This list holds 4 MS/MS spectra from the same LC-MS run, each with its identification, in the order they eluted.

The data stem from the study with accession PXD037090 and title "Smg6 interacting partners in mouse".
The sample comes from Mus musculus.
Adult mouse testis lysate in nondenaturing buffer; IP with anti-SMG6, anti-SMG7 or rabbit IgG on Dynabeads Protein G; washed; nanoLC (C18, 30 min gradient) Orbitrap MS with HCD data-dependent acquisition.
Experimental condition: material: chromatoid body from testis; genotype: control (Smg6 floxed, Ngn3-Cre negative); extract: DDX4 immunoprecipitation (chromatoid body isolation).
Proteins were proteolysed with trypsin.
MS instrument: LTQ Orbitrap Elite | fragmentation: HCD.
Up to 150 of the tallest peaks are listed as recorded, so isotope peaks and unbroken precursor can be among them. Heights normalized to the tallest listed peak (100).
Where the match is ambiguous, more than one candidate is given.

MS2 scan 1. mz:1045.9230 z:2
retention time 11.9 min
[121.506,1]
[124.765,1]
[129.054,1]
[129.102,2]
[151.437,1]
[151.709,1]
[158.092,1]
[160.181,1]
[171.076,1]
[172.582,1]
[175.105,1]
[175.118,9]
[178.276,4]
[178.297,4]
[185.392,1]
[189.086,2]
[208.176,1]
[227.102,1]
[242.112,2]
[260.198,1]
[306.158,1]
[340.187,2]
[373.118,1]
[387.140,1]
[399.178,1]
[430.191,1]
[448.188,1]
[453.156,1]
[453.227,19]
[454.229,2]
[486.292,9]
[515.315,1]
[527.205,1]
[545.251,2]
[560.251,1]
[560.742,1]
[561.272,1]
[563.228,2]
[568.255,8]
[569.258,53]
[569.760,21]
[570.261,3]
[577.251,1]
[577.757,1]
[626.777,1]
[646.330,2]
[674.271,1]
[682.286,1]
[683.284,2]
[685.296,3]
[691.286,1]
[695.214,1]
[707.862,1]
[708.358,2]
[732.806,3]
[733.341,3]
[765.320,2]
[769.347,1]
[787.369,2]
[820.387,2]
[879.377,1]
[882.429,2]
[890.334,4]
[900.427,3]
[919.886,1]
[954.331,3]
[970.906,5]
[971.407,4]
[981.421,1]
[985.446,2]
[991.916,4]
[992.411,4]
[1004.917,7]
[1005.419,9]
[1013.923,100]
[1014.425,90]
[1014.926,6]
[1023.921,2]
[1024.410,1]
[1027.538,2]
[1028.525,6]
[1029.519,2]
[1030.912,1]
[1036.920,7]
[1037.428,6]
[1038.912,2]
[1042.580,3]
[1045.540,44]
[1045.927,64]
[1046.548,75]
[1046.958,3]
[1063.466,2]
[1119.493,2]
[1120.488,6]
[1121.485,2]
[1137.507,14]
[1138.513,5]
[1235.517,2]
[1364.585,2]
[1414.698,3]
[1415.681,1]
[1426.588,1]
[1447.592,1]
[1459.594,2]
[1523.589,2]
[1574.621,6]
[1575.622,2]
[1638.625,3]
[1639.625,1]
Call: TSASSEM(ox)EDGPSGRDDFMR
Conf.: near certain
Measured neutral mass: 2089.831 Da
Explained peaks: y1-NH3+ = 158.09, b2-H2O+ = 171.08, y1+ = 175.12, b2+ = 189.09, b3-H2O+ = 242.11, y2+ = 306.16, y3+ = 453.23, y3+ isotope = 454.23, y10-H2O++ = 560.25, y10-NH3++ = 560.74, b6+ = 563.23, y4+ = 568.26, y10++ = 569.26, y10++ isotope = 569.76, y10++ 2nd isotope = 570.26, y11++ = 626.78, y12-H2O++ = 682.29, y5+ = 683.28, y12++ = 691.29, y7-NH3+ = 879.38, b9-CH4SO+ = 890.33, b9+ = 954.33, p-CH4SO++ = 1013.92, p-CH4SO++ isotope = 1014.43, p-CH4SO++ 2nd isotope = 1014.93, p-H2O++ = 1036.92, p-H2O++ isotope = 1037.43, p++ = 1045.93, y9-NH3+ = 1063.47, y10-H2O+ = 1119.49, y10-NH3+ = 1120.49, y10-NH3+ isotope = 1121.49, y10+ = 1137.51, y10+ isotope = 1138.51, y11-NH3+ = 1235.52, b15-CH4SO+ = 1459.59, b15+ = 1523.59, b16-CH4SO+ = 1574.62, b16-CH4SO+ isotope = 1575.62, b16+ = 1638.63, b16+ isotope = 1639.63

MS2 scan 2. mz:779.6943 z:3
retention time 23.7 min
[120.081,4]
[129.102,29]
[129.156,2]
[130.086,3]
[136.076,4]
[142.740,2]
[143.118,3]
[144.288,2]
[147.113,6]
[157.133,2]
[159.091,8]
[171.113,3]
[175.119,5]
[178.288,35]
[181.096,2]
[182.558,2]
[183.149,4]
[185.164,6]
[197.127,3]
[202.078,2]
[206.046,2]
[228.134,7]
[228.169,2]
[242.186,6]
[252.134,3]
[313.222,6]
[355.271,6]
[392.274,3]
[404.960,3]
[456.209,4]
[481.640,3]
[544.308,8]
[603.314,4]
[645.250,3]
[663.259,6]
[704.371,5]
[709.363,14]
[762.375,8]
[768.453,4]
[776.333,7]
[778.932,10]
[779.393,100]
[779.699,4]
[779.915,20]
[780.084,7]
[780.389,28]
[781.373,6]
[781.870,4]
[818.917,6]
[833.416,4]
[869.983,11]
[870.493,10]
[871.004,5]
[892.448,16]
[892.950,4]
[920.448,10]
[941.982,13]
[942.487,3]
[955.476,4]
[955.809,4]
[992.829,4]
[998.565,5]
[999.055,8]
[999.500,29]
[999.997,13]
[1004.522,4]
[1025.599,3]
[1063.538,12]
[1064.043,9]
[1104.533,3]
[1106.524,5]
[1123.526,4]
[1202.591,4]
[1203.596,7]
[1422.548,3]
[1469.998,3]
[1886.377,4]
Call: C(cam)C(cam)VSGVIPTAGEWSEGC(cam)VAAVK
Conf.: very likely
Measured neutral mass: 2336.061 Da
Explained peaks: y1-H2O+ = 129.10, y1-NH3+ = 130.09, y1+ = 147.11, imm(W) = 159.09, y2-H2O+ = 228.17, b6-H2O+ = 645.25, b6+ = 663.26, y7+ = 704.37, b7+ = 776.33, y15++ = 781.37, y15++ isotope = 781.87, y8+ = 833.42, y9+ = 920.45, y10+ = 1106.52

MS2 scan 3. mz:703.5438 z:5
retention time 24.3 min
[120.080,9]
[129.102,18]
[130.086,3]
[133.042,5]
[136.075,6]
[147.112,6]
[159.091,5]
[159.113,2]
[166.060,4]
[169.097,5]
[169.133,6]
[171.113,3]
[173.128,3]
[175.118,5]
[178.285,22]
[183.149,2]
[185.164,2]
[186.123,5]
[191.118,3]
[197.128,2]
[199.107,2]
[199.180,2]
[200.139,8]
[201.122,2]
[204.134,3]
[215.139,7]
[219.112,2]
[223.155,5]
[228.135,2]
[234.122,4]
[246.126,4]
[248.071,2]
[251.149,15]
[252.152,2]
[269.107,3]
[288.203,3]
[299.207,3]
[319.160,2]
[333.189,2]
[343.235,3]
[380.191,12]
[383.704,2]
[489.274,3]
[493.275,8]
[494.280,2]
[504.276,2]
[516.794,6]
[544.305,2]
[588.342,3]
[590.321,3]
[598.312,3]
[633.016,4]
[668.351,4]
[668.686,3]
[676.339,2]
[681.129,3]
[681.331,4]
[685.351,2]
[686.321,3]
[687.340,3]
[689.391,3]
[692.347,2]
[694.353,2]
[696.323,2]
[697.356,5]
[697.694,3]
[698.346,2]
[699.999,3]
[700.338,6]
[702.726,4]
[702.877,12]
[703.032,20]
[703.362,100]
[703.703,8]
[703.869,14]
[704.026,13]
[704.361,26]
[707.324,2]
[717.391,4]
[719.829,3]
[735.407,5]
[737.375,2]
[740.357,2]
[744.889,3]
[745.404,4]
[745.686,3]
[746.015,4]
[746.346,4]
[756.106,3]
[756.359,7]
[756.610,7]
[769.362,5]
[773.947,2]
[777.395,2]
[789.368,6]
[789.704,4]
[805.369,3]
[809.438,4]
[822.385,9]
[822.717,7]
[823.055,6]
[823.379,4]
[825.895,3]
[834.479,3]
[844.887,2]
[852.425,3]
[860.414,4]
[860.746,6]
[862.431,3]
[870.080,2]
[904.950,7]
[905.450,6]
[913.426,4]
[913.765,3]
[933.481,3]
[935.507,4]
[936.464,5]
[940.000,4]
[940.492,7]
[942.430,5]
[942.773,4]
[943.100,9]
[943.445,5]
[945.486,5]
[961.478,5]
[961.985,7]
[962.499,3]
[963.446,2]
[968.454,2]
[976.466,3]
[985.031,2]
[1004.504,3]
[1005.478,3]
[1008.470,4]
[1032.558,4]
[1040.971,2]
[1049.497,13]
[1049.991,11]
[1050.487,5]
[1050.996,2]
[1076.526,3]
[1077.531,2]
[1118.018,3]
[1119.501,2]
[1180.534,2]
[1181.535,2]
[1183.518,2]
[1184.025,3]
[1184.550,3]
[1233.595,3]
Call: LHELPVSC(cam)IVMHPC(cam)RDYLISC(cam)SEDRLWK
Conf.: near certain
Measured neutral mass: 3512.683 Da
Explained peaks: y1-H2O+ = 129.10, y1-NH3+ = 130.09, imm(C(cam)) = 133.04, imm(Y) = 136.08, y1+ = 147.11, imm(W) = 159.09, a2+ = 223.16, b2+ = 251.15, b2+ isotope = 252.15, y2+ = 333.19, b3+ = 380.19, b4+ = 493.28, b4+ isotope = 494.28, b5+ = 590.32, b6+ = 689.39, y16+++ = 700.00, y16+++ isotope = 700.34, y5+ = 717.39, y17+++ = 745.69, y17+++ isotope = 746.02, y17+++ 2nd isotope = 746.35, y18+++ = 789.37, y18+++ isotope = 789.70, y19+++ = 822.39, y19+++ isotope = 822.72, y19+++ 2nd isotope = 823.06, y21+++ = 913.43, y21+++ isotope = 913.77, y7+ = 933.48, b8+ = 936.46, y22+++ = 942.43, y16-NH3++ = 1040.97, y16++ = 1049.50, y16++ isotope = 1049.99, y16++ 2nd isotope = 1050.49, y16++ 3rd isotope = 1051.00, y17++ = 1118.02, y9+ = 1180.53, y9+ isotope = 1181.54, y18++ = 1183.52, y18++ isotope = 1184.03

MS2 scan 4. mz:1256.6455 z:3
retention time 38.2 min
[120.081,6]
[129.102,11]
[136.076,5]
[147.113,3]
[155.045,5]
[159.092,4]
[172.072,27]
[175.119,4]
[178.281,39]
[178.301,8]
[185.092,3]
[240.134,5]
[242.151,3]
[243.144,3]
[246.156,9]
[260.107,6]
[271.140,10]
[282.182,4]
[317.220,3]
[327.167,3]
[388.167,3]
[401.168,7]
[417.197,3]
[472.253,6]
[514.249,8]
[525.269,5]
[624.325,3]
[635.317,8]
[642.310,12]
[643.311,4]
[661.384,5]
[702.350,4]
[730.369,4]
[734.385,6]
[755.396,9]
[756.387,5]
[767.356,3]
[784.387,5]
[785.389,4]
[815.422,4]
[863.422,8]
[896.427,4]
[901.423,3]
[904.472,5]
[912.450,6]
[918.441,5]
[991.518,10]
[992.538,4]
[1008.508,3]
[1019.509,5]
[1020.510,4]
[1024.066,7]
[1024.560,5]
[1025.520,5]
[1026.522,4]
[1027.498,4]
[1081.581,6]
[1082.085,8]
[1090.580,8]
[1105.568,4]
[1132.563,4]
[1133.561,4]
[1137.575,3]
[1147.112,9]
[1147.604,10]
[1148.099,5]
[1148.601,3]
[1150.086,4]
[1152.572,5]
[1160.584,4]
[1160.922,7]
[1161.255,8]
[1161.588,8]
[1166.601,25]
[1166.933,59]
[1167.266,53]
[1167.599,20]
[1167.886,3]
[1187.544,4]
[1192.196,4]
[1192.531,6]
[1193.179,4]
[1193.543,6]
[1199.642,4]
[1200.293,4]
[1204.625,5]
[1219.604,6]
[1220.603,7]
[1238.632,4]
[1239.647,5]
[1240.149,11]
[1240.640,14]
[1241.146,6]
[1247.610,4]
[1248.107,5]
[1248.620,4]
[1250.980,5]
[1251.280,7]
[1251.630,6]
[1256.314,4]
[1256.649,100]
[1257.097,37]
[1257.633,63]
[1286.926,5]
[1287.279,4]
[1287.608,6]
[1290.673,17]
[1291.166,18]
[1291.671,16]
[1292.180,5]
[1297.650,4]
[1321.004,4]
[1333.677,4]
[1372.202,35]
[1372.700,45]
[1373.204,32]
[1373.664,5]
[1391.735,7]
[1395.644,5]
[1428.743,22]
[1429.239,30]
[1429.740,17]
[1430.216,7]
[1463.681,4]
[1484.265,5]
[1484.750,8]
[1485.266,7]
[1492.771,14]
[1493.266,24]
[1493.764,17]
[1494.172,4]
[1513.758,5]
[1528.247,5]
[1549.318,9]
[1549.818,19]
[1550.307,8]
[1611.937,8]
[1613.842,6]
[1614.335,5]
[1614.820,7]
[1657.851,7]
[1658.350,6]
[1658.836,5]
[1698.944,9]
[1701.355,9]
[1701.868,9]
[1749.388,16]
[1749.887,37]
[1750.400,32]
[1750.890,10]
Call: GNVPSSELQIYTWMDATLKELTSLVKEVYPEAR
Conf.: near certain
Measured neutral mass: 3766.915 Da
Explained peaks: imm(Y) = 136.08, b2-NH3+ = 155.05, imm(W) = 159.09, b2+ = 172.07, y1+ = 175.12, a3+ = 243.14, y2+ = 246.16, b3+ = 271.14, int PSSE = 401.17, int SSEL = 417.20, y4+ = 472.25, int PSSEL = 514.25, y5+ = 635.32, int PSSELQ = 642.31, int PSSELQ isotope = 643.31, y6+ = 734.39, a8+ = 756.39, b8-NH3+ = 767.36, b8+ = 784.39, b8+ isotope = 785.39, y7+ = 863.42, b9+ = 912.45, y8+ = 991.52, b10-NH3+ = 1008.51, y18++ = 1024.07, y18++ isotope = 1024.56, b10+ = 1025.52, b10+ isotope = 1026.52, y19++ = 1081.58, y19++ isotope = 1082.09, y9+ = 1090.58, b20++ = 1132.56, y20++ = 1147.11, y20++ isotope = 1147.60, y20++ 2nd isotope = 1148.10, y20++ 3rd isotope = 1148.60, y30+++ = 1166.60, y30+++ isotope = 1166.93, y30+++ 2nd isotope = 1167.27, y30+++ 3rd isotope = 1167.60, y21++ = 1240.15, y21++ isotope = 1240.64, y21++ 2nd isotope = 1241.15, p-NH3+++ = 1250.98, p+++ = 1256.65, y22++ = 1290.67, y22++ isotope = 1291.17, y22++ 2nd isotope = 1291.67, y22++ 3rd isotope = 1292.18, y23++ = 1372.20, y23++ isotope = 1372.70, y23++ 2nd isotope = 1373.20, y12+ = 1391.74, y24++ = 1428.74, y24++ isotope = 1429.24, y24++ 2nd isotope = 1429.74, y25-NH3++ = 1484.27, y25++ = 1492.77, y25++ isotope = 1493.27, y25++ 2nd isotope = 1493.76, y26++ = 1549.32, y26++ isotope = 1549.82, y26++ 2nd isotope = 1550.31, y27++ = 1613.84, y27++ isotope = 1614.34, y30++ = 1749.39, y30++ isotope = 1749.89, y30++ 2nd isotope = 1750.40, y30++ 3rd isotope = 1750.89